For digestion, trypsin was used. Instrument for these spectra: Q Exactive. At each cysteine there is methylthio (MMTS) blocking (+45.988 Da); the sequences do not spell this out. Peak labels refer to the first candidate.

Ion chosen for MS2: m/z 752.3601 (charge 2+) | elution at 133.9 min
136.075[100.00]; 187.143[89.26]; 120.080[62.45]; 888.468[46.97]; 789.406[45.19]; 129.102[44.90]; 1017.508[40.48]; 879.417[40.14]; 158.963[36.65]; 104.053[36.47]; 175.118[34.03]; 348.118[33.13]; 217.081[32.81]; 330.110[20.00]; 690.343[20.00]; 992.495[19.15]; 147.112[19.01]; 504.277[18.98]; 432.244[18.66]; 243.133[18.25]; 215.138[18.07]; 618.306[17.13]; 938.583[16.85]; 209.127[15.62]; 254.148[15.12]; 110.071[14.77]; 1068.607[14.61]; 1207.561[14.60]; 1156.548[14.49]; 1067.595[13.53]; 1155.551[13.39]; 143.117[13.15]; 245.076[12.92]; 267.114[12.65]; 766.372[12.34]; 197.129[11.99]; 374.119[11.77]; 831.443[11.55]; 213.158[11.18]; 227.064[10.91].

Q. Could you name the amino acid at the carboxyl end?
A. That is arginine (R).

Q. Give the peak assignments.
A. 175.12 [y1 +R] | 504.28 [y4 +SIE] | 690.34 [y6 +AD] | 789.41 [y7 +V] | 888.47 [y8 +V] | 1017.51 [y9 +E] | 245.08 [b2 +ED] | 374.12 [b3 +E] | 227.06 [b2-18] | 217.08 [a2]

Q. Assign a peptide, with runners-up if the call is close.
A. EDELEVVADSIER
Probability: 99%

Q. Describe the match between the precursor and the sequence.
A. Against the calculated m/z of 752.3623, the error is -2.9 ppm.

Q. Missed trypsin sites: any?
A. None present.